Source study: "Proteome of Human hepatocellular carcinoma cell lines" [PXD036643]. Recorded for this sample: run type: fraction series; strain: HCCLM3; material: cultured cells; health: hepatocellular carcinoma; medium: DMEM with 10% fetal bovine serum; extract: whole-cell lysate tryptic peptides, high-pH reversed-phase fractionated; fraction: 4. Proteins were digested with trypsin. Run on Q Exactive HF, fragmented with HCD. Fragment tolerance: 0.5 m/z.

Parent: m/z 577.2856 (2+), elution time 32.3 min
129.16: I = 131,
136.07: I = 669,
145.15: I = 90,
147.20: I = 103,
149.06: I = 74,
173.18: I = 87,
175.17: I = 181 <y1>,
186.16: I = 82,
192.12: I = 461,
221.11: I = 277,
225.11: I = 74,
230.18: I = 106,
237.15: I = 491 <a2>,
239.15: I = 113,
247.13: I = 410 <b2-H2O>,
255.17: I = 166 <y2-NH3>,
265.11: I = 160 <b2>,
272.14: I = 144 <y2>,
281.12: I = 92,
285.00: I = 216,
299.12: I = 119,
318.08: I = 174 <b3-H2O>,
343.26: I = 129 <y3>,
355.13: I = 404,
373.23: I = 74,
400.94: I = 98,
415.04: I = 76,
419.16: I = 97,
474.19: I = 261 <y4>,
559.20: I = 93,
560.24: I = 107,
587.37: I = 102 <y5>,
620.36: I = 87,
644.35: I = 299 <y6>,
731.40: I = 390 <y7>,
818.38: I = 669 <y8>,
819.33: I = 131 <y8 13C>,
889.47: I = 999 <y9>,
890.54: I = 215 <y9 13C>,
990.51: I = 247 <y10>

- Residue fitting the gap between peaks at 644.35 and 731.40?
  Between the peaks lies a gap of 87.05, matching serine (S), for which the residue mass is 87.03.

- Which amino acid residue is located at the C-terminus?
  Arginine, written R.

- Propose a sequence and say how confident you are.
  YTASSGLMAPR, high